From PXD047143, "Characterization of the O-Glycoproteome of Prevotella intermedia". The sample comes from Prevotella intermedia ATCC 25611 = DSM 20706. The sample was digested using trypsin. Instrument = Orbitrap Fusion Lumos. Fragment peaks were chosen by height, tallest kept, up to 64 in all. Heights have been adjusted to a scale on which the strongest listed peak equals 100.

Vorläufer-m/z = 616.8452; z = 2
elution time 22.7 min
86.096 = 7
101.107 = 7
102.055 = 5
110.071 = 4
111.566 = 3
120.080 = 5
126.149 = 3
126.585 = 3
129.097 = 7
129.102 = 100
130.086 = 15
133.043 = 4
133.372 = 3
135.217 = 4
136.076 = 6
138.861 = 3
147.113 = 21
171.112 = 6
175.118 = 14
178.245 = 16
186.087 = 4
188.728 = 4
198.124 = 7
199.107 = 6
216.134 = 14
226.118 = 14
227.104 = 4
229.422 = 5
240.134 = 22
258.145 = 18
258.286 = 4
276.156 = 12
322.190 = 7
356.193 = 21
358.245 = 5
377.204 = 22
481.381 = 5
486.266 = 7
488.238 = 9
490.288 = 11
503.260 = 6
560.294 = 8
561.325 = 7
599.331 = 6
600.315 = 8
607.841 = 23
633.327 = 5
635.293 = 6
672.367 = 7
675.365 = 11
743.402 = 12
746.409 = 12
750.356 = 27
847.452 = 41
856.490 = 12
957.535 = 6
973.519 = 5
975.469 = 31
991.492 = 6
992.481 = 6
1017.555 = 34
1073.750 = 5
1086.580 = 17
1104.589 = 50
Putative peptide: KSGLTANALTEK
Conf.: 0.99
PTMs: none
Chemical formula: C52H93N15O19
Precursor error: -1.1 ppm
Share of listed intensity explained: 62%
Cleavages seen: 10 of 11
Precursor neutral mass: 1231.676 Da
Order not shown by the fragments: G3-L4
Matched peaks:
- 86.096: Imm-L/I
- 101.107: a1
- 102.055: Imm-E
- 129.102: y1-H2O
- 130.086: y1-NH3
- 147.113: y1
- 171.112: GL internal
- 186.087: AN internal
- 198.124: b2-H2O
- 199.107: b2-NH3
- 216.134: b2
- 258.145: y2-H2O
- 276.156: y2
- 377.204: y3
- 490.288: y4
- 561.325: y5
- 607.841: prec-H2O 2+
- 672.367: b7
- 675.365: y6
- 743.402: b8
- 746.409: y7
- 847.452: y8
- 856.490: b9
- 957.535: b10
- 1017.555: y10
- 1086.580: b11
- 1104.589: y11